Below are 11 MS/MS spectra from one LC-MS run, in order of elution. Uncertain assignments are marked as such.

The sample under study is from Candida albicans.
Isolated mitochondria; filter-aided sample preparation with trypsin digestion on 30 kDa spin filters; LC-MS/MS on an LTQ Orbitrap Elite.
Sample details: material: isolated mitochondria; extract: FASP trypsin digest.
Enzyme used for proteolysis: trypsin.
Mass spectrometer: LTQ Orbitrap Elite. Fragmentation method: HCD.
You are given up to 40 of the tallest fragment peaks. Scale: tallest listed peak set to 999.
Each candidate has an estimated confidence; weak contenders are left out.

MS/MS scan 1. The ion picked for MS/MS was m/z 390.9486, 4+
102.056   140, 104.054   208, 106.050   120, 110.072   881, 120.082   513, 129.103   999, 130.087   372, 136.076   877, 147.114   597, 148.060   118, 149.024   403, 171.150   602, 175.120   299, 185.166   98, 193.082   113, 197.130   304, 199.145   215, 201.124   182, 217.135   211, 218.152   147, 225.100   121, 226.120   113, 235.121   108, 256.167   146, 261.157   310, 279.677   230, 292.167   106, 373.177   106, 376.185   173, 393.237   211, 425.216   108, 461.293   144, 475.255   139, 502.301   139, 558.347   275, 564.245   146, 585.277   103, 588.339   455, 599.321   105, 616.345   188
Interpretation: KFESTHHPFTMAK
Estimated probability: 40%
Could also be: none close
Observed mass: 1559.765 Da
What each peak is: y1+ (147.114); y2+ (218.152); y1-H2O+ (129.103); y1-NH3+ (130.087); y2-NH3+ (201.124); imm. E (102.056); imm. M (104.054); imm. H (110.072); imm. F (120.082)

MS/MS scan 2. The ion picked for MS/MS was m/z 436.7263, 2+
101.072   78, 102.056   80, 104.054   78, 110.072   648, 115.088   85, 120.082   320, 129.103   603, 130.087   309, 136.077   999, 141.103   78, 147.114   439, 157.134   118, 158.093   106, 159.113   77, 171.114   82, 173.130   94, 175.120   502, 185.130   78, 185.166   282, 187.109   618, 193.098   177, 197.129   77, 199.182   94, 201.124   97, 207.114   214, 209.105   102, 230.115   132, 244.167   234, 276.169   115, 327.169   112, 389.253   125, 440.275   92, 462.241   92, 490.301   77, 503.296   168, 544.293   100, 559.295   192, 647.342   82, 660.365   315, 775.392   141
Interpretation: no peptide assigned
Observed mass: 871.438 Da

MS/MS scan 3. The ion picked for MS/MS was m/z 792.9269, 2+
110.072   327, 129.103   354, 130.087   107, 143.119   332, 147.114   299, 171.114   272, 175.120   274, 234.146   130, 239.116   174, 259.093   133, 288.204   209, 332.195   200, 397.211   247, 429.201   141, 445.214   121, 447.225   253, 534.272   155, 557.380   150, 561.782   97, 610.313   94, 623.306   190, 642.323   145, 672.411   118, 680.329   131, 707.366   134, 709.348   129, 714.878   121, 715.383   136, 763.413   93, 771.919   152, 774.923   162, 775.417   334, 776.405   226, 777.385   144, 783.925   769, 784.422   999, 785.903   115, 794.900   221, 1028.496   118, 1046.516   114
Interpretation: REIQDRDDLVVAR
Estimated probability: 75%
Could also be: none close
Observed mass: 1583.839 Da
What each peak is: y1+ (175.120); y5+ (557.380); y6+ (672.411); y12++ (714.878); b5+ (642.323); prec-H2O++ (783.925); prec-NH3++ (784.422); y12++ M+1 (715.383)

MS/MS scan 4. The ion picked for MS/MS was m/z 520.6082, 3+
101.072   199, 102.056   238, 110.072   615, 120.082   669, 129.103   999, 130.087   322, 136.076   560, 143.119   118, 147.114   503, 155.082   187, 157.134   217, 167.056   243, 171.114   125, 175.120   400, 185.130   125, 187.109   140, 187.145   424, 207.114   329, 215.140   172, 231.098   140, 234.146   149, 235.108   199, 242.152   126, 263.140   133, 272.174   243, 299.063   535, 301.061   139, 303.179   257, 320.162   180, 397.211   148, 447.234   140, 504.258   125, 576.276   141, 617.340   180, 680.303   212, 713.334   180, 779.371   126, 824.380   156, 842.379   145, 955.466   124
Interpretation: no confident match
Observed mass: 1558.803 Da

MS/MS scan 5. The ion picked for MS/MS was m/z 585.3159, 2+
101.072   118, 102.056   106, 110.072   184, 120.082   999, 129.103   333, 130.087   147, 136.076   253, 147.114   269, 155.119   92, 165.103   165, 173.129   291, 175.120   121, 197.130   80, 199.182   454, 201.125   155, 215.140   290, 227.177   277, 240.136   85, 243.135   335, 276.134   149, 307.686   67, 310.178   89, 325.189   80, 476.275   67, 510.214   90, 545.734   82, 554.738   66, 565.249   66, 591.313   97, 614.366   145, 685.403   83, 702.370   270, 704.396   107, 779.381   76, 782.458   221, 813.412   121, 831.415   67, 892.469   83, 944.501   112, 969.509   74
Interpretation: LSGVEQFVYK
Estimated probability: 80%
Could also be: none close
Observed mass: 1168.617 Da
What each peak is: y1+ (147.114); y2+ (310.178); y6+ (813.412); y8+ (969.509); b2+ (201.125); y1-H2O+ (129.103); y1-NH3+ (130.087); b3-H2O+ (240.136); a2+ (173.129); imm. Q (101.072); imm. E (102.056); imm. F (120.082); imm. Y (136.076)
Probably co-isolated: LLIEPESIEK, 2+, precursor 585.84. Ions: b2+ (227.177); y4+ (476.275); y6+ (702.370); y7+ (831.415); y8+ (944.501)

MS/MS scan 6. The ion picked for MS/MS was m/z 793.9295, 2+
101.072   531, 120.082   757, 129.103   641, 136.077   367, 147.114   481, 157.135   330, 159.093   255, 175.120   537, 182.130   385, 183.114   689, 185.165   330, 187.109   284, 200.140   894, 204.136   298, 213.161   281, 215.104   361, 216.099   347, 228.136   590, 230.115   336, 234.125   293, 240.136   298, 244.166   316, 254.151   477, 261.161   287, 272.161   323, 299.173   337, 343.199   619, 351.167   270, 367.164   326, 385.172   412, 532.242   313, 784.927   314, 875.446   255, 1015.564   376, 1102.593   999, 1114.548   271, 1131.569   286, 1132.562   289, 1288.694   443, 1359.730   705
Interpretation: LSAAIQQAATEVAEGK
Estimated probability: 90%
Could also be: none close
Observed mass: 1585.844 Da
What each peak is: y1+ (147.114); y2+ (204.136); y9+ (875.446); y11+ (1131.569); b3+ (272.161); b4+ (343.199); y1-H2O+ (129.103); y2-NH3+ (187.109); y11-NH3+ (1114.548); b2-H2O+ (183.114); b3-H2O+ (254.151); a3+ (244.166); prec-H2O++ (784.927); int(SAA) (230.115); imm. Q (101.072)

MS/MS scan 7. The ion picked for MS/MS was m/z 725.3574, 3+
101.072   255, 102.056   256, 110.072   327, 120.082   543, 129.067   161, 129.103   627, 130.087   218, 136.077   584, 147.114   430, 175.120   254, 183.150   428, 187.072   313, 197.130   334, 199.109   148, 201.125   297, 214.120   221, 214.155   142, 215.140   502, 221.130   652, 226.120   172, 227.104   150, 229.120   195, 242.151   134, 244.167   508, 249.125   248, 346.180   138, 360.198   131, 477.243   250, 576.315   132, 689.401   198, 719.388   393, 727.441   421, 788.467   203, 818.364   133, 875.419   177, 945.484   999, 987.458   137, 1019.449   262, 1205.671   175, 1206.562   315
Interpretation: unidentified
Observed mass: 2173.050 Da

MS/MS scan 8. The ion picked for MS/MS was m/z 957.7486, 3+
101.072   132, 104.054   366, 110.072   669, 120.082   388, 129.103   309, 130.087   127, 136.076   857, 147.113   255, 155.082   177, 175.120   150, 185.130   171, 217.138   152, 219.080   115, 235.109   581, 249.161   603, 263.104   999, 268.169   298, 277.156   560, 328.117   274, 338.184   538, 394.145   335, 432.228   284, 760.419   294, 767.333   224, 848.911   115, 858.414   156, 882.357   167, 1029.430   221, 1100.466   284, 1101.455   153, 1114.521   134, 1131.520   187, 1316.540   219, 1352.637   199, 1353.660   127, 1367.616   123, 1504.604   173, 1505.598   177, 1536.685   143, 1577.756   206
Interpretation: not identified
Observed mass: 2870.224 Da

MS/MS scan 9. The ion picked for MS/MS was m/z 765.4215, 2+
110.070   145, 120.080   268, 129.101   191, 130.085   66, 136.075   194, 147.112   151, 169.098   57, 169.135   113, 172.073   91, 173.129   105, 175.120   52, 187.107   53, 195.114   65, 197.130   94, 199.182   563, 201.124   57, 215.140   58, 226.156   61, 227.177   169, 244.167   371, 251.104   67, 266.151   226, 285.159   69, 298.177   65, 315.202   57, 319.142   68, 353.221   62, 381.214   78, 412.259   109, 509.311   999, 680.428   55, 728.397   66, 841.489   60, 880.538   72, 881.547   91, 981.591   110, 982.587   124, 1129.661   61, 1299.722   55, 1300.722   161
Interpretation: unknown
Observed mass: 1528.828 Da

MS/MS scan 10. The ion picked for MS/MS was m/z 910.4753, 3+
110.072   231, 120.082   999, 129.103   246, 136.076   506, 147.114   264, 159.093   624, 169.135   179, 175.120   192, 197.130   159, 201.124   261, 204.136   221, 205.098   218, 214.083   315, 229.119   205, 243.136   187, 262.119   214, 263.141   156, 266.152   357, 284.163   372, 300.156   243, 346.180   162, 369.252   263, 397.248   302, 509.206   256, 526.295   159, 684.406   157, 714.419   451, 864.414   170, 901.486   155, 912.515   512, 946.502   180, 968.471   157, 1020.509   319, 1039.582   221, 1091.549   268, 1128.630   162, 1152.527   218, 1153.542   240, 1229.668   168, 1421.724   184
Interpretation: no reliable match
Observed mass: 2728.404 Da

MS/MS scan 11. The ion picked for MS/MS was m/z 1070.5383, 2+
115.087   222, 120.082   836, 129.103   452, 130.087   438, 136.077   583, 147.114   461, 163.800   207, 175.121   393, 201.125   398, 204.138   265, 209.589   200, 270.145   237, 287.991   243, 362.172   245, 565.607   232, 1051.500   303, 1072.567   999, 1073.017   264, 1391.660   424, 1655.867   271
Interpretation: no confident match
Observed mass: 2139.062 Da